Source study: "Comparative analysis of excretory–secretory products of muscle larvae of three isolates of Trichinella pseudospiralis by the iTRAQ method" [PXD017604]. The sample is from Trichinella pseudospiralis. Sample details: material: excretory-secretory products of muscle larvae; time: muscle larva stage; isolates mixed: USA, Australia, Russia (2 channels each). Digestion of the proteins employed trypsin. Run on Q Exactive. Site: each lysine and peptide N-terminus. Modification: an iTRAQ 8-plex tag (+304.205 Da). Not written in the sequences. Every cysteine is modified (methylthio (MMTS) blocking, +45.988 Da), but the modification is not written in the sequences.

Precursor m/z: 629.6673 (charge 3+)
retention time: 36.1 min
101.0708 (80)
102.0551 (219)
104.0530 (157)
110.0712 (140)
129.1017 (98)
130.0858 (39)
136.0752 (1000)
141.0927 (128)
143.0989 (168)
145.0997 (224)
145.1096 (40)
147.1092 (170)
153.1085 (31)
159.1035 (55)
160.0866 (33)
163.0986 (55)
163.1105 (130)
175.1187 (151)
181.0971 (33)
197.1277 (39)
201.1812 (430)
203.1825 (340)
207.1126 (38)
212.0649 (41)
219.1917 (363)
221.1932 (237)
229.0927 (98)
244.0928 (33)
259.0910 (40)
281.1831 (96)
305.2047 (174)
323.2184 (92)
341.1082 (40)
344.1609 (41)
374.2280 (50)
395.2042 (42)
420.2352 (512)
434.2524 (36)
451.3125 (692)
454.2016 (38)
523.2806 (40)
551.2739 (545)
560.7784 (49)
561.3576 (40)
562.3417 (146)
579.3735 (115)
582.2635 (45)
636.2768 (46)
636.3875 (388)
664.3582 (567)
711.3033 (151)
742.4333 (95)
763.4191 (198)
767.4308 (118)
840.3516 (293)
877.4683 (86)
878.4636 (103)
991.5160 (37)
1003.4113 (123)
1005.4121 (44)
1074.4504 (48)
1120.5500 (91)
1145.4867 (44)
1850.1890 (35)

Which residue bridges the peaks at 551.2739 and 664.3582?
The distance between the peaks is 113.0843, which fits the residue mass of leucine or isoleucine (L/I), 113.0841.

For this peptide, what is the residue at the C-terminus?
Lysine, i.e. K.

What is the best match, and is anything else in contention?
{"DMIVNNEMGQK": "very strong, 99%"}

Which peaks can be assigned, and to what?
101.0708 immonium Q, 102.0551 immonium E, 104.0530 immonium M, 420.2352 b1, 451.3125 y1, 523.2806 a2, 551.2739 b2, 561.3576 y2-H2O, 562.3417 y2-NH3, 579.3735 y2, 636.3875 y3, 664.3582 b3, 763.4191 b4, 767.4308 y4, 877.4683 b5, 878.4636 y5-H2O, 991.5160 b6, 1120.5500 b7